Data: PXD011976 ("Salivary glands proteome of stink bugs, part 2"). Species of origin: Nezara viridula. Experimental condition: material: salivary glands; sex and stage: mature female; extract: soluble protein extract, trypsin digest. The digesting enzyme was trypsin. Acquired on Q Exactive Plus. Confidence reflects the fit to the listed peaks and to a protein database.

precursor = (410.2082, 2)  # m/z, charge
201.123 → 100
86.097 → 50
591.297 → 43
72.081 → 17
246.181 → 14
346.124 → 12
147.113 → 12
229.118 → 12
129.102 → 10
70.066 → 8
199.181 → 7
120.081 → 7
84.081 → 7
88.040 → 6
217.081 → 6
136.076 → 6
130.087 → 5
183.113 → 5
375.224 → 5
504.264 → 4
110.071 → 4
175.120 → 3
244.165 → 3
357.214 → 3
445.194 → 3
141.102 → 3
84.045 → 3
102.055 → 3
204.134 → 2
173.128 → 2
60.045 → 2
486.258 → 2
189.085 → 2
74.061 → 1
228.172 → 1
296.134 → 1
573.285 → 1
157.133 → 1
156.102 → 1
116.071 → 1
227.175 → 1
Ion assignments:
147.11  y1
246.18  y2
375.22  y3
504.26  y4
591.30  y5
229.12  b2
445.19  b4
129.10  y1-H2O
130.09  y1-NH3
228.17  y2-H2O
357.21  y3-H2O
486.26  y4-H2O
573.29  y5-H2O
88.04  a1
201.12  a2
189.09  int SE-CO
217.08  int SE
346.12  int SEE
60.05  immonium S
72.08  immonium V
84.05  immonium E-H2O
84.08  immonium K-NH3
86.10  immonium L/I
102.06  immonium E
Best hit: DLSEEVK [0.85] / another sequence or form [0.15]
Chemical formula: C34H58N8O15
Calculated monoisotopic mass: 818.4022 Da
Precursor error: -0.4 ppm
Measured neutral mass: 818.402 Da
Stretches of unproven order: D1-L2